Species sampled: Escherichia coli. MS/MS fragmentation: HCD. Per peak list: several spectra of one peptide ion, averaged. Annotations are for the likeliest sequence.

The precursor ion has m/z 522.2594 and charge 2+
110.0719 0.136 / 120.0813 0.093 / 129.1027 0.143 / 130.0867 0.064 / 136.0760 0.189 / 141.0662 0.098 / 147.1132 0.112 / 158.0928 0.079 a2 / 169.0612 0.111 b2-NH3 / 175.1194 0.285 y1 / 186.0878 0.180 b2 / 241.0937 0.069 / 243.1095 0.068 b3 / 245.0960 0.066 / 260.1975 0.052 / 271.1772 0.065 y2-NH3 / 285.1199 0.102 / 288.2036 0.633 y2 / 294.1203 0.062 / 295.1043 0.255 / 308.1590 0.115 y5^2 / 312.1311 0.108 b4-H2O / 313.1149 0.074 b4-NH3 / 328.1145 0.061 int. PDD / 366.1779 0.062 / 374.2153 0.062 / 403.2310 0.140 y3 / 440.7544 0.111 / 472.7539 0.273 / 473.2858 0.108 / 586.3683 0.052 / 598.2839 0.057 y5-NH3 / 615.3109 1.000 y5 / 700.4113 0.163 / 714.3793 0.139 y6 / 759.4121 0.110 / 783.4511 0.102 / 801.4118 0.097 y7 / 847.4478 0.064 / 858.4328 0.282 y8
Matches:
- ANGSVPDDLR [very strong, 99%]
Cleavages seen: 7 of 9
Protein: Acyl-CoA thioesterase 2 (tesB, P0AGG2)
Protein positions: 184-193
Stretches of unproven order: A1-N2, P6-D7